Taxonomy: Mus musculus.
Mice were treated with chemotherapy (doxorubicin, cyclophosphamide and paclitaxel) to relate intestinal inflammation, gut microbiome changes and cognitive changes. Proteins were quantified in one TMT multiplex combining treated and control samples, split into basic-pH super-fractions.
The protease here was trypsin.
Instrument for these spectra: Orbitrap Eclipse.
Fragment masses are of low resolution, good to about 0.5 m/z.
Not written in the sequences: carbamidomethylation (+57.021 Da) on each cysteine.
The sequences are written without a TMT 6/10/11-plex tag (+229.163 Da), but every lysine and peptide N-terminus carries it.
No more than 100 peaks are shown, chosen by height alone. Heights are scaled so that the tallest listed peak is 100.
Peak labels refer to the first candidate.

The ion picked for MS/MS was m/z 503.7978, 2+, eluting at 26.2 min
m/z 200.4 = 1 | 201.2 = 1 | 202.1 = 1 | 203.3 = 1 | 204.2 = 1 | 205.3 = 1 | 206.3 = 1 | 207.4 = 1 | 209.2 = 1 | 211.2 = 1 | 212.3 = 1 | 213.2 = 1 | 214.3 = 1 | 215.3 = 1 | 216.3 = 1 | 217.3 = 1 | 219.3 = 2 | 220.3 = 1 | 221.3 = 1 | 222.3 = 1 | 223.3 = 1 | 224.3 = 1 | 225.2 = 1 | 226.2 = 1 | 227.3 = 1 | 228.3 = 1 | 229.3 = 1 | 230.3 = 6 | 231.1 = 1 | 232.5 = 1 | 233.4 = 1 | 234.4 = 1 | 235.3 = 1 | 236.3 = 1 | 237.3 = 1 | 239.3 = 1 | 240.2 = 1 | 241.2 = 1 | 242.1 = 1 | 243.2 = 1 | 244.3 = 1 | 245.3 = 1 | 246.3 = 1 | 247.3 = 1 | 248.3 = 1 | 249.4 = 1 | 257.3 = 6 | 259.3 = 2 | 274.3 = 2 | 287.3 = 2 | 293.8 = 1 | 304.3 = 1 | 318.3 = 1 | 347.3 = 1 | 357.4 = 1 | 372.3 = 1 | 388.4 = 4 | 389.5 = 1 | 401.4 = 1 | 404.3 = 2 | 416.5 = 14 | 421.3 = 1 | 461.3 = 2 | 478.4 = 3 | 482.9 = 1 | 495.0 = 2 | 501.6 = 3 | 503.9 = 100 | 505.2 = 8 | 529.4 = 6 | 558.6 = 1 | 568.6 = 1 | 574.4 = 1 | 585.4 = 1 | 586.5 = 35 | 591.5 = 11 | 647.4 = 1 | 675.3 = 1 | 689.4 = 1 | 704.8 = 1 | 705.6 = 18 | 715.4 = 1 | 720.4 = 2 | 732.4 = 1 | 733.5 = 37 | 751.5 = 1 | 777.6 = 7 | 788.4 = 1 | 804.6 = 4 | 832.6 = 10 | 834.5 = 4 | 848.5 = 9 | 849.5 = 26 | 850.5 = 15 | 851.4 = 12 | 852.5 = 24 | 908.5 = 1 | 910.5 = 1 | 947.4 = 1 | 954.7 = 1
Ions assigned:
274.3,y2
421.3,y3
478.4,y4
591.5,y5
720.4,y6
287.3,b1
416.5,b2
529.4,b3
586.5,b4
733.5,b5
832.6,b6
257.3,y2-17
404.3,y3-17
461.3,y4-17
574.4,y5-17
259.3,a1
388.4,a2
501.6,a3
804.6,a6
495.0,prec-18^2+
Likeliest peptide: GEIGFVR
Chance of being right: 99%
Molecular formula: C43[13C]4H76N11[15N]O12; Theoretical neutral mass: 1005.5810 Da; Precursor mass error: +0.0 ppm; Explained intensity: 37%; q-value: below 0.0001; Order not shown by the fragments: none